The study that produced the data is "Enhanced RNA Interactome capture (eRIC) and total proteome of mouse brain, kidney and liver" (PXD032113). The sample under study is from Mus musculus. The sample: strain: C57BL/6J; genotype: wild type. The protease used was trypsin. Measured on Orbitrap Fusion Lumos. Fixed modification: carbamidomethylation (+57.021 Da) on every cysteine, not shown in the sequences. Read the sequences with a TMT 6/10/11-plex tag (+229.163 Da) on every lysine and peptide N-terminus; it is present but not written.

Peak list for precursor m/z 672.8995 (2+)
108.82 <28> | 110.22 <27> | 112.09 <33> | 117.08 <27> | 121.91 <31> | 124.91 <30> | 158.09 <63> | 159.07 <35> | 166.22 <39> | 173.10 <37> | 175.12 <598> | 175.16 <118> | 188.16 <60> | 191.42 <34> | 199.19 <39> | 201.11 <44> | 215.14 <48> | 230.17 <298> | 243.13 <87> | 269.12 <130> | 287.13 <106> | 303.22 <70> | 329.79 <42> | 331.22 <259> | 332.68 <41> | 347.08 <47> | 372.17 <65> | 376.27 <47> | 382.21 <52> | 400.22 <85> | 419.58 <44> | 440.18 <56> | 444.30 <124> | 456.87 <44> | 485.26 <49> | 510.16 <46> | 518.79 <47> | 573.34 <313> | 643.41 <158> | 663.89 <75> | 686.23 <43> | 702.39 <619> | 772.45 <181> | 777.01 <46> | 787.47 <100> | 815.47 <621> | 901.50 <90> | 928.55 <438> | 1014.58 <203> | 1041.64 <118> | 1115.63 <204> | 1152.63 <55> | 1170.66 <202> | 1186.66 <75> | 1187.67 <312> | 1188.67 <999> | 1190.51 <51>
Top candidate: TLEEILLER
Chance of being right: 99%
Mods: only the fixed ones
Share of listed intensity explained: 61%
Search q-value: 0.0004
Species: Mus musculus
Observed mass: 1343.784 Da
Fragment ions: 112.09 -> Imm-R-NH3, 158.09 -> y1-NH3+, 175.12 -> y1+, 215.14 -> internal LE-CO, 230.17 -> tag ion, 243.13 -> internal LE, 287.13 -> y2-NH3+, 303.22 -> a1+, 331.22 -> b1+, 372.17 -> internal LEE, 400.22 -> y3-NH3+, 444.30 -> b2+, 485.26 -> internal LEEI, 573.34 -> b3+, 643.41 -> y5+, 663.89 -> p-H2O++, 702.39 -> b4+, 772.45 -> y6+, 787.47 -> a5+, 815.47 -> b5+, 901.50 -> y7+, 928.55 -> b6+, 1014.58 -> y8+, 1041.64 -> b7+